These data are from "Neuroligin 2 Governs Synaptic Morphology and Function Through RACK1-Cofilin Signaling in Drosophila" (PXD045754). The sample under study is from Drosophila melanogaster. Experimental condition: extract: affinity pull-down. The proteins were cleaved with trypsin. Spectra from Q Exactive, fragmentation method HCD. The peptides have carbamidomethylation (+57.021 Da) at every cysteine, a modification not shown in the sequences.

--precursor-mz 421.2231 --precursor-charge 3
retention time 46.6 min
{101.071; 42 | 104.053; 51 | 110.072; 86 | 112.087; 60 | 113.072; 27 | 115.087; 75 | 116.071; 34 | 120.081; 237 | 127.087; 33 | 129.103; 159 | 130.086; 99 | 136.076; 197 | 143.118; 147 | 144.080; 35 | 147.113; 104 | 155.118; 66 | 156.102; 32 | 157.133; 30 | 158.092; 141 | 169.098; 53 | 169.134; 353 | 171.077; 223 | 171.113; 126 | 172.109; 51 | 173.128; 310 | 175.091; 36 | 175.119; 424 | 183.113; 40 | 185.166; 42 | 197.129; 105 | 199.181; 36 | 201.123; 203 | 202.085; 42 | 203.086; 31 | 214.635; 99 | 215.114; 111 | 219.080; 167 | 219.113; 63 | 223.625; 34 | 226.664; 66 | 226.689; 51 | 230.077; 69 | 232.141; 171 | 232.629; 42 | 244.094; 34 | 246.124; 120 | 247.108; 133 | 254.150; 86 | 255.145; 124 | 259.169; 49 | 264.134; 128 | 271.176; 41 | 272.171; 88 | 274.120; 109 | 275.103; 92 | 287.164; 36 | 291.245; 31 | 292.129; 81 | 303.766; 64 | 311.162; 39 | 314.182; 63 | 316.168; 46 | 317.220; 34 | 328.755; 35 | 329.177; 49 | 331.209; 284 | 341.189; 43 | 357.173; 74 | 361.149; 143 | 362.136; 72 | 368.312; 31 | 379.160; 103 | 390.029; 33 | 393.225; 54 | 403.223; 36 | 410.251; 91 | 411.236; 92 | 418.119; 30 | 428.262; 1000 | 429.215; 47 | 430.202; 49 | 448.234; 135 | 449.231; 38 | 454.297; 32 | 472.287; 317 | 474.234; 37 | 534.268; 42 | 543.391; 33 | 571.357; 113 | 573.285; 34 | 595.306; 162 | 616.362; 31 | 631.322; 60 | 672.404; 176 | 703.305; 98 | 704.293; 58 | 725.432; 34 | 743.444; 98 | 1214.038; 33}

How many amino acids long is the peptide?
Residue count: 11.

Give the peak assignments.
y(1)+ +R: 175.119
y(2)+ +G: 232.141
y(3)+ +V: 331.209
y(4)+ +P: 428.262
y(4)++: 214.635
y(5)++ +L: 271.176
b(2)+ +QY: 292.129
b(3)+ +S: 379.160
y(1)-NH3+: 158.092
y(2)-NH3+: 215.114
y(3)-NH3+: 314.182
y(4)-H2O+: 410.251
y(4)-NH3+: 411.236
b(2)-H2O+: 274.120
b(2)-NH3+: 275.103
b(3)-H2O+: 361.149
b(3)-NH3+: 362.136
b(4)-H2O+: 474.234
b(6)-H2O+: 703.305
b(6)-NH3+: 704.293
a(1)+: 101.071
a(2)+: 264.134
internal PVG: 254.150
R-NH3 immonium: 112.087
Y immonium: 136.076

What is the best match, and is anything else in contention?
QYSINDLPVGR
How sure: 0.99

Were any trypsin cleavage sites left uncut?
Missed cleavages: none.

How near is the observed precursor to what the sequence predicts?
The computed m/z is 421.2227; the error is therefore +1.0 ppm.